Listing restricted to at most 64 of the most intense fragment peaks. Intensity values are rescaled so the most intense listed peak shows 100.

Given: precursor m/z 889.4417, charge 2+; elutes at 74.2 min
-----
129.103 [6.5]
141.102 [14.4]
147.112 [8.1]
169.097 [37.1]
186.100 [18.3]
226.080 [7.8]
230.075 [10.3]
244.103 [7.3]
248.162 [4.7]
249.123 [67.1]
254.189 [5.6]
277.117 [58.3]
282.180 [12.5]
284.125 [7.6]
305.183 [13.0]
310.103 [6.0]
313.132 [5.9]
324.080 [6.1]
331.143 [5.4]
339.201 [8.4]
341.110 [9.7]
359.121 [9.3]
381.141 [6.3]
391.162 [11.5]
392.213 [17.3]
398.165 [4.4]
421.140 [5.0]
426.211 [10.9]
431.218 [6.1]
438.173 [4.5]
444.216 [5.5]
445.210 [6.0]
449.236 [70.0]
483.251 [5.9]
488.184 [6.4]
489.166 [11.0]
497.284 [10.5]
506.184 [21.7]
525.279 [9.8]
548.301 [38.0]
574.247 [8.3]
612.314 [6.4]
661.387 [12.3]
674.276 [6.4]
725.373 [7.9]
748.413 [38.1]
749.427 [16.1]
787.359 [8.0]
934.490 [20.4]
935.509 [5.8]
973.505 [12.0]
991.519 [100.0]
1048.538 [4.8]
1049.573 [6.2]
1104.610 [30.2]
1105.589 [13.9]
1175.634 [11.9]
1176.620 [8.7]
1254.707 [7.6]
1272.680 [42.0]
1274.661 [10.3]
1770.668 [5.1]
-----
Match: FENDPAIGWSLVGSGTK [99%]
PTMs: none
Matched intensity: 79%
From protein: Oligopeptide transport system permease protein AmiC (amiC, P0A4M7)
Taxon: Streptococcus pneumoniae
Peak annotations:
-----
129.103 [6.5] <y1-H2O>
141.102 [14.4] <internal PA-CO>
147.112 [8.1] <y1>
169.097 [37.1] <internal PA>
186.100 [18.3] <?>
226.080 [7.8] <?>
230.075 [10.3] <internal ND>
244.103 [7.3] <?>
248.162 [4.7] <y2>
249.123 [67.1] <a2>
254.189 [5.6] <?>
277.117 [58.3] <b2>
282.180 [12.5] <internal PAI>
284.125 [7.6] <internal DPA>
305.183 [13.0] <y3>
310.103 [6.0] <?>
313.132 [5.9] <?>
324.080 [6.1] <?>
331.143 [5.4] <?>
339.201 [8.4] <internal PAIG>
341.110 [9.7] <internal END-H2O>
359.121 [9.3] <internal END>
381.141 [6.3] <?>
391.162 [11.5] <b3>
392.213 [17.3] <y4>
398.165 [4.4] <internal NDPA>
421.140 [5.0] <?>
426.211 [10.9] <?>
431.218 [6.1] <y5-H2O>
438.173 [4.5] <?>
444.216 [5.5] <?>
445.210 [6.0] <?>
449.236 [70.0] <y5>
483.251 [5.9] <?>
488.184 [6.4] <b4-H2O>
489.166 [11.0] <b4-NH3>
497.284 [10.5] <?>
506.184 [21.7] <b4>
525.279 [9.8] <internal PAIGW>
548.301 [38.0] <y6>
574.247 [8.3] <?>
612.314 [6.4] <internal PAIGWS>
661.387 [12.3] <y7>
674.276 [6.4] <b6>
725.373 [7.9] <?>
748.413 [38.1] <y8>
749.427 [16.1] <?>
787.359 [8.0] <b7>
934.490 [20.4] <y9>
935.509 [5.8] <?>
973.505 [12.0] <y10-H2O>
991.519 [100.0] <y10>
1048.538 [4.8] <?>
1049.573 [6.2] <?>
1104.610 [30.2] <y11>
1105.589 [13.9] <?>
1175.634 [11.9] <y12>
1176.620 [8.7] <?>
1254.707 [7.6] <y13-H2O>
1272.680 [42.0] <y13>
1274.661 [10.3] <?>
1770.668 [5.1] <?>
-----

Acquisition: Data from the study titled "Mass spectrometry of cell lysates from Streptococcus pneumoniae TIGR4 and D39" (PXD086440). Organisms in this study: Streptococcus pneumoniae TIGR4 and Streptococcus pneumoniae D39. The sample: strain: TIGR4; genotype: wild type; material: cell lysate; extract: size-exclusion fractions 4-5, >10 kDa, SDS-PAGE band. The sample was digested using trypsin. The experiment used Q Exactive HF as its mass spectrometer.